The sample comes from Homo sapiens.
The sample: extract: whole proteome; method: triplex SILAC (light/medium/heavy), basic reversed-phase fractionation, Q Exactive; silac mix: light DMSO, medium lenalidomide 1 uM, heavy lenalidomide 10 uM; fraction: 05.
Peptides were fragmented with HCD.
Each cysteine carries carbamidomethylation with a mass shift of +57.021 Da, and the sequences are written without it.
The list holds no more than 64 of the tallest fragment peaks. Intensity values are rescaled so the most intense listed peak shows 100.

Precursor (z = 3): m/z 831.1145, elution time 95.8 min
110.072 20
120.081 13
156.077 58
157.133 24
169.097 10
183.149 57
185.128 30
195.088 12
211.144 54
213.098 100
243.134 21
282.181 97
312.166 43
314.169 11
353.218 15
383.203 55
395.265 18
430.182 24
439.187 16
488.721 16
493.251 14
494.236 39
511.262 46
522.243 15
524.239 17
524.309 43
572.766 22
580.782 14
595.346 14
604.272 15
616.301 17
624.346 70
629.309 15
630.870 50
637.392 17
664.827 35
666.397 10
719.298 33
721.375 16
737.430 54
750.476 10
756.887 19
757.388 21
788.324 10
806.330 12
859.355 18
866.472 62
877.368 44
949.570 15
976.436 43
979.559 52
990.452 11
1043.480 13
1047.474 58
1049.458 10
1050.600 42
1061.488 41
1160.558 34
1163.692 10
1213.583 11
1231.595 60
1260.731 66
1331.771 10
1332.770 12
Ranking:
  LAPGSGSFADSAVAPLALEILQAVGH (prob. 99%)
PTMs: none | Formula: C112H179N29O35 | Calculated monoisotopic mass: 2490.3118 Da | Backbone bonds with an ion: 16 of 25 | Source protein: Serine/threonine-protein kinase ULK4 (ULK4, Q96C45) | Taxon: Homo sapiens | Precursor neutral mass: 2490.322 Da | Stretches of unproven order: L1-A2, G4-S11, P15-L16
Fragment matches: immonium H (110.072), immonium F (120.081), y1 (156.077), a2 (157.133), internal-AP (169.097), internal-PL-28 (183.149), b2 (185.128), y2-18 (195.088), internal-PL (211.144), y2 (213.098), internal-LE (243.134), b3 (282.181), y3 (312.166), internal-ALE (314.169), internal-APLA (353.218), y4 (383.203), internal-PLAL (395.265), y5-17 (494.236), y5 (511.262), internal-PLALE (524.309), y6 (624.346), y12^2 (630.870), internal-PLALEI (637.392), y7 (737.430), y8 (866.472), y9 (979.559), b11 (990.452), b12-18 (1043.480), y10 (1050.600), b12 (1061.488), b13 (1160.558), b14-18 (1213.583), b14 (1231.595), y12 (1260.731), y13 (1331.771), y13 M+1 (1332.770)